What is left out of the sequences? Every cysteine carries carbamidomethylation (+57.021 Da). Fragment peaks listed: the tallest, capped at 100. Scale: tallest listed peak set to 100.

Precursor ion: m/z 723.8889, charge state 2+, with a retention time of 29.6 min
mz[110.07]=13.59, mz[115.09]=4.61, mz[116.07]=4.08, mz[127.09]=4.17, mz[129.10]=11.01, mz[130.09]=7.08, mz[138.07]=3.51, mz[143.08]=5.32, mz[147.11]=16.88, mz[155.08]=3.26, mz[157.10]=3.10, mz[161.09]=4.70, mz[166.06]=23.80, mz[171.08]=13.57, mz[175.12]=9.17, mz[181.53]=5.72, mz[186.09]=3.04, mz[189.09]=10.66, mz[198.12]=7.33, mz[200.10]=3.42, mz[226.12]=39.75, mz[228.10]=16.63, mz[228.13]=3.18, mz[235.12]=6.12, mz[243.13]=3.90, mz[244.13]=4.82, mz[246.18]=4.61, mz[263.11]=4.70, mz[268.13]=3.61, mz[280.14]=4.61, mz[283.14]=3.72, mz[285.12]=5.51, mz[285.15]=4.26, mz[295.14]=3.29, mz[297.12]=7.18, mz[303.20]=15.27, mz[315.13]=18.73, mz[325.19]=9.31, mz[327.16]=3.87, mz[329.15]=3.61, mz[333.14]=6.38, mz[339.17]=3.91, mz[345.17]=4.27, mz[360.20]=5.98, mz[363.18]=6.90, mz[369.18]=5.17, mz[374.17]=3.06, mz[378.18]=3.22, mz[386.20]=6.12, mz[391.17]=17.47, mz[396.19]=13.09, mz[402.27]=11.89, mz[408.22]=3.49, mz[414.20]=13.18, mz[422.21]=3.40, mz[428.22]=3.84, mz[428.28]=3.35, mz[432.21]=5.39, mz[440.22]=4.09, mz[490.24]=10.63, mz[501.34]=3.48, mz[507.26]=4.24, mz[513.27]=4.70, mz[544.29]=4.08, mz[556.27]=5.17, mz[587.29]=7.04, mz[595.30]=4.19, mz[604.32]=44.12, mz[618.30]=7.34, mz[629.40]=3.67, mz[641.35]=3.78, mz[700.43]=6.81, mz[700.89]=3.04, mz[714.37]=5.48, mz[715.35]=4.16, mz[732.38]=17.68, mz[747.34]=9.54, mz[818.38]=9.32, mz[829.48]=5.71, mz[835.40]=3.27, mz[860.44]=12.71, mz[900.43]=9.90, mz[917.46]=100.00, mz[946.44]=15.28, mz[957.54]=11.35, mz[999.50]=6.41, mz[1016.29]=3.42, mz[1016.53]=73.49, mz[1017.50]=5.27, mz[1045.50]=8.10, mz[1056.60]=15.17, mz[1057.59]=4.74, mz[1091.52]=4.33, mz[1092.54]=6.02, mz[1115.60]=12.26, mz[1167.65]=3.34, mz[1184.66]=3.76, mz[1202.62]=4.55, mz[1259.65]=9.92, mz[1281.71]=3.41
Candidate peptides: {"[Formyl]-HPQVQEAQVVGVK": "90%"}
PTMs: formylation on the N-terminus
Elemental formula: C63H103N19O20
Theoretical neutral mass: 1445.7627 Da
Mass error: +0.4 ppm
Share of listed intensity explained: 30%
Cleavages seen: 12 of 12
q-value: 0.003
Protein match: Medium-chain acyl-CoA ligase ACSF2, mitochondrial (Acsf2, Q8VCW8)
Position in protein: 532-544
Protein's organism: Mus musculus
Precursor neutral mass: 1445.763 Da
Assignments:
mz,ion
166.06,b1
391.17,b3
147.11,y1
946.44,b8
303.20,y3
1056.60,y10
110.07,Imm-H
402.27,y4
957.54,y9
129.10,y1-H2O
490.24,b4
747.34,b6
818.38,b7
325.19,PQV internal
1045.50,b9
618.30,b5
130.09,y1-NH3
363.18,a3
700.43,y7
235.12,a2
829.48,y8
263.11,b2
246.18,y2
428.22,VQEA internal
641.35,y12++
1184.66,y11
629.40,y6
329.15,QEA internal
138.07,a1
501.34,y5
1281.71,y12
1167.65,y11-NH3
374.17,b6++

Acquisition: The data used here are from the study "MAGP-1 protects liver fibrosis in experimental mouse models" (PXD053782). Sample organism: Mus musculus. Recorded for this sample: material: liver extracellular matrix scaffold; genotype: wild type (Mfap2+/+ littermate); treatment: carbon tetrachloride (CCl4) injection; time: 8 weeks of CCl4; extract: decellularized insoluble matrix, in-solution digest. Digestion: trypsin. Fragmentation: HCD; instrument: LTQ Orbitrap Elite.